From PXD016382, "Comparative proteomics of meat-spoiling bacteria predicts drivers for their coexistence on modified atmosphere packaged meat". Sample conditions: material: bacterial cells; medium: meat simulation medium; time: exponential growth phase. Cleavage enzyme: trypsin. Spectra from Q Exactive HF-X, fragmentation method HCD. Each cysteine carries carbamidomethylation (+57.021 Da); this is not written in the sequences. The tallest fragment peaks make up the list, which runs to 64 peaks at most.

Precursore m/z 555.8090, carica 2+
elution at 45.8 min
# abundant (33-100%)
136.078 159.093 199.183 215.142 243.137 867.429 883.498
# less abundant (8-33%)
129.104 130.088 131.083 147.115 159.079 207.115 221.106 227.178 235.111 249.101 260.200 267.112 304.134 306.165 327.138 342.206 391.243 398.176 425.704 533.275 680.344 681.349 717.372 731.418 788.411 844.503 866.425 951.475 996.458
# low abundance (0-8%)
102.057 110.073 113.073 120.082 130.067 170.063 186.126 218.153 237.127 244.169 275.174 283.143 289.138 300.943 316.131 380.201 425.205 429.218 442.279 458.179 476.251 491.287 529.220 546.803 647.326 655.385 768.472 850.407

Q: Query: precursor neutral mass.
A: Neutral mass = 2 × (m/z − 1.00728) = 1109.603 Da.

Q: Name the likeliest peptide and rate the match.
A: EHIGDLWIK
ID confidence: 0.99
Other possibilities: none

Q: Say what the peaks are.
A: {"102.057": "a1", "110.073": "imm(H)", "129.104": "y1-H2O", "130.088": "y1-NH3", "147.115": "y1", "159.093": "imm(W)", "249.101": "b2-H2O", "260.200": "y2", "267.112": "b2", "380.201": "b3", "491.287": "y8++", "546.803": "p-H2O++", "647.326": "b6-H2O", "731.418": "y6", "844.503": "y7"}
Apparently also in the isolation window: LIDIVNPTPK [z=2] - b2 227.178, y2 244.169, b3 342.206, y6 655.385, y7 768.472, y8 883.498